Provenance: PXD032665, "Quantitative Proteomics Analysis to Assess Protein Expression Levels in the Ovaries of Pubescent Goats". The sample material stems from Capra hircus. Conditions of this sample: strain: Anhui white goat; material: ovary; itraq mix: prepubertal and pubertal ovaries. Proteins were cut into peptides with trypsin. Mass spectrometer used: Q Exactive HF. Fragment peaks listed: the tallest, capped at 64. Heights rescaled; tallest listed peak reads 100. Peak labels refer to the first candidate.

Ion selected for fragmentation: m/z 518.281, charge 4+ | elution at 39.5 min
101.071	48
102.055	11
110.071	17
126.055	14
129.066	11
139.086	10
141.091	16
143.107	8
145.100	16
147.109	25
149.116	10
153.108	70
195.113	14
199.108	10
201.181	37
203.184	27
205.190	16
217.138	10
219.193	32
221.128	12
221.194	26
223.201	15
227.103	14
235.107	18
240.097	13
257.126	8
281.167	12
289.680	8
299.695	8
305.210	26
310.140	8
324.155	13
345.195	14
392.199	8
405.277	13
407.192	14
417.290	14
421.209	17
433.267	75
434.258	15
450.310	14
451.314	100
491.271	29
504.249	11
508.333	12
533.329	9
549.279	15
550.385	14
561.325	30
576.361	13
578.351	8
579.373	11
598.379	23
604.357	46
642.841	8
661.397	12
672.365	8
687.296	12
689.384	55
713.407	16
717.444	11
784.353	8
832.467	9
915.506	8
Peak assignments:
y1+: 451.314
b1+: 433.267
b3+: 689.384
imm Q: 101.071
b2+: 561.325
whole tag: 305.210
y2+: 598.379
y3+: 713.407
a1+: 405.277
PPE internal: 324.155
PPETFD internal: 687.296
imm E: 102.055
a2+: 533.329
y8++: 642.841
y2++: 299.695
First choice: (+304.21)-QQQPPPETFDFK(+304.21) (99%)
Formula: C81[13C]14H144N22[15N]2O27; Theoretical neutral mass: 2069.1043 Da; Share of listed intensity explained: 36%; Organism: Capra hircus; Neutral mass: 2069.095 Da; Order taken from the database: P5-F9